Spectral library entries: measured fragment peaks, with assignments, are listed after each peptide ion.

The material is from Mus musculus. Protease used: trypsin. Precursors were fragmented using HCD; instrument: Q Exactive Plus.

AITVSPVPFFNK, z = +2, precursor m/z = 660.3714
97.065,4%
97.444,15%
97.449,3%
101.071,4%
102.055,15%
115.076,5%
120.081,17% "immonium F"
129.102,20% "y1-H2O"
130.086,2% "y1-NH3"
136.075,28%
147.113,5% "y1"
157.086,3%
157.133,49% "a2"
158.964,4%
159.113,3%
162.363,2%
169.133,14% "int(PV-CO)"
173.128,27% "int(TV-CO)"
175.119,15%
185.128,37% "b2"
197.128,12% "int(PV)"
201.123,26% "int(TV)"
219.112,12%
226.117,5%
241.154,4%
242.149,5%
243.133,4%
245.128,10% "int(PF)"
259.090,3%
261.155,4% "y2"
266.148,4%
267.115,3%
268.165,39% "b3-H2O"
269.090,3%
270.143,4% "int(TVS-H2O)"
282.385,3%
286.175,32% "b3"
288.154,5% "int(TVS)"
298.118,3%
311.242,3%
339.239,5%
341.183,4%
355.196,3%
367.232,14% "b4-H2O"
392.193,5% "int(PFF)"
408.223,11% "y3"
507.222,3%
524.248,4%
615.300,3%
633.314,10%
634.326,6%
635.316,10% "y5-NH3"
652.344,100% "y5"
762.359,13%
848.460,31% "y7"
875.456,4%
935.498,39% "y8"
1034.550,4% "y9"
1135.606,7% "y10"
Conf.: 0.99

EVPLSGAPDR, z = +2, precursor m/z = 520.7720
72.081,15% "immonium V"
73.047,2%
84.045,8% "immonium E-H2O"
84.081,10%
86.097,33% "immonium L/I"
87.056,2%
97.443,6%
101.071,2%
102.055,8% "a1"
110.071,7%
120.081,9%
129.102,18%
130.086,6%
133.060,6%
136.076,10%
147.113,11%
156.081,3%
159.076,2%
161.074,2%
167.055,5%
175.119,27% "y1"
183.113,15%
183.149,58% "int(PL-CO)"
185.091,2%
186.087,2%
187.071,5%
187.107,2%
187.144,5%
189.069,6%
201.123,42% "a2"
202.081,2%
211.108,3% "b2-H2O"
211.143,31% "int(PL)"
226.118,2% "int(GAP)"
227.102,2%
229.117,8% "b2"
240.135,2% "int(LSG-H2O)"
252.133,2%
258.143,3% "int(LSG)"
263.115,2%
298.175,7% "a3"
299.061,13%
301.060,2%
308.160,2% "b3-H2O"
320.134,2%
332.190,7%
345.977,2%
370.170,5% "y3-NH3"
387.198,12% "y3"
397.709,6% "y8-H2O 2+"
406.716,11% "y8 2+"
426.231,2% "int(PLSGA)"
458.236,5% "y4"
485.216,2%
515.256,22% "y5"
547.283,2%
602.286,100% "y6"
626.269,3%
715.373,24% "y7"
729.363,2%
730.389,2%
812.286,2%
812.423,36% "y8"
827.458,2%
Conf.: 0.99

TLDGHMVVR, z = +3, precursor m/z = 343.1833
72.081,16% "immonium V"
74.060,42% "a1"
84.045,19%
84.081,10%
86.097,100% "immonium L/I"
88.039,7% "immonium D"
89.060,4%
97.442,4%
100.076,4%
101.060,8%
101.071,15%
105.034,6%
110.071,47% "immonium H"
112.087,4% "immonium R-NH3"
120.081,14%
123.080,4%
128.107,16%
129.102,10%
130.086,5%
133.042,4%
133.086,6%
143.117,12%
145.097,5%
147.112,9%
158.091,5% "y1-NH3"
163.075,29%
167.092,5% "int(GH-CO)"
169.085,8%
169.134,6%
171.112,4%
173.092,10%
173.129,8%
175.119,40% "y1"
187.144,73% "a2"
195.087,10% "int(GH)"
197.128,4% "b2-H2O"
201.122,6%
215.139,6% "b2"
257.160,5% "y2-NH3"
269.105,4% "int(HM)"
272.172,9%
274.186,9% "y2"
276.064,6%
292.103,8%
310.113,17% "int(DGH)"
321.181,16% "y5 2+"
327.202,5%
349.690,7% "y6 2+"
369.223,28%
373.254,26% "y3"
375.132,5%
407.204,12% "y7 2+"
414.270,4%
416.259,5%
425.263,6%
441.153,5% "int(DGHM)"
504.294,56% "y4"
515.315,4%
531.287,5%
540.219,4%
588.310,7%
641.350,7% "y5"
698.372,7% "y6"
813.404,5% "y7"
Conf.: 0.99